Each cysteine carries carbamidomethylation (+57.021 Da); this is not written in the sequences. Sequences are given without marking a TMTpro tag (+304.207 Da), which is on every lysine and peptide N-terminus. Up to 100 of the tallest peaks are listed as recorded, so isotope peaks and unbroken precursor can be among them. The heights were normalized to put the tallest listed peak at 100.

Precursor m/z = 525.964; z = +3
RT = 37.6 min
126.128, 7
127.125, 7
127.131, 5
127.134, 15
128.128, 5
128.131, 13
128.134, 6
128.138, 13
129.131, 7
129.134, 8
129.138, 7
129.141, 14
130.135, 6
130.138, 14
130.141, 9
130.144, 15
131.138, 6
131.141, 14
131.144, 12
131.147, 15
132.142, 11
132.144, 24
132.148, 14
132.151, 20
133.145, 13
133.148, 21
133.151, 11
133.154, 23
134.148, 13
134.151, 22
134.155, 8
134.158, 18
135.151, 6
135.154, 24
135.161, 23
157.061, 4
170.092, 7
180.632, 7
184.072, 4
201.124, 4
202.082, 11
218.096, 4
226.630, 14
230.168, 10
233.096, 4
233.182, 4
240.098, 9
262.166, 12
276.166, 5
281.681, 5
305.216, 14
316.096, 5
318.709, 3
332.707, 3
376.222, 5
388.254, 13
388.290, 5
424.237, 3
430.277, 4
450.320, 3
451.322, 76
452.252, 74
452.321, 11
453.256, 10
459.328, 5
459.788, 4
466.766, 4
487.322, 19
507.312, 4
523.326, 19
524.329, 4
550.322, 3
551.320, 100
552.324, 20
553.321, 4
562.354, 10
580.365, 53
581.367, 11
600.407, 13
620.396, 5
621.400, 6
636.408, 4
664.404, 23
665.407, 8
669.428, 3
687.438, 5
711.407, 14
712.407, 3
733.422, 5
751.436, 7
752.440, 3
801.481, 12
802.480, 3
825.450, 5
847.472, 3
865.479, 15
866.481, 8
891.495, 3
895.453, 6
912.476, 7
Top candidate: M(ox)VLSNMEK
Est. probability: 99%
PTMs: oxidation on M1 | Molecular formula: C55[13C]14H120N12[15N]4O20S2 | Intensity explained: 86% | Cleavages seen: 7 of 7 | Source protein: Inositol monophosphatase 1 (IMPA1, P29218) | Neutral mass: 1574.870 Da
Peaks accounted for:
b2: 551.320
y1: 451.322
b1: 452.252
y2: 580.365
reporter: 132.144
reporter: 135.154
reporter: 133.154
reporter: 135.161
b3: 664.404
reporter: 134.151
reporter: 133.148
reporter: 132.151
b2 13C: 552.324
b2-CH4SO: 487.322
a2: 523.326
reporter: 134.158
b5: 865.479
reporter: 127.134
reporter: 130.144
reporter: 131.147
reporter: 132.148
reporter: 129.141
whole tag: 305.216
reporter: 130.138
y3: 711.407
reporter: 131.141
reporter: 128.138
b3-CH4SO: 600.407
reporter: 128.131
reporter: 133.145
reporter: 134.148
reporter: 131.144
b5-CH4SO: 801.481
y1 13C: 452.321
y2 13C: 581.367
reporter: 132.142
reporter: 133.151
internal SN: 202.082
b1 13C: 453.256
y2-H2O: 562.354
reporter: 130.141
reporter: 129.134
b5 13C: 866.481
b3 13C: 665.407
reporter: 134.155
reporter: 126.128
reporter: 129.138
y5: 912.476
reporter: 127.125
reporter: 129.131
b4: 751.436
reporter: 131.138
reporter: 128.134
y5-NH3: 895.453
reporter: 130.135
reporter: 135.151
reporter: 128.128
b4-H2O: 733.422
reporter: 127.131
y4: 825.450
b4-CH4SO: 687.438
y2-H2O^2: 281.681
internal LS: 201.124
a3: 636.408
a2 13C: 524.329
internal SN-H2O: 184.072
b5-H2O: 847.472
b4 13C: 752.440
y3 13C: 712.407
b5-CH4SO 13C: 802.480

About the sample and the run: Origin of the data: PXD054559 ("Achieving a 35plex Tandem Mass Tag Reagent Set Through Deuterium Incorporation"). Origin (species): Homo sapiens. Experimental condition: material: cells. For digestion, trypsin was used. Fragmentation by HCD.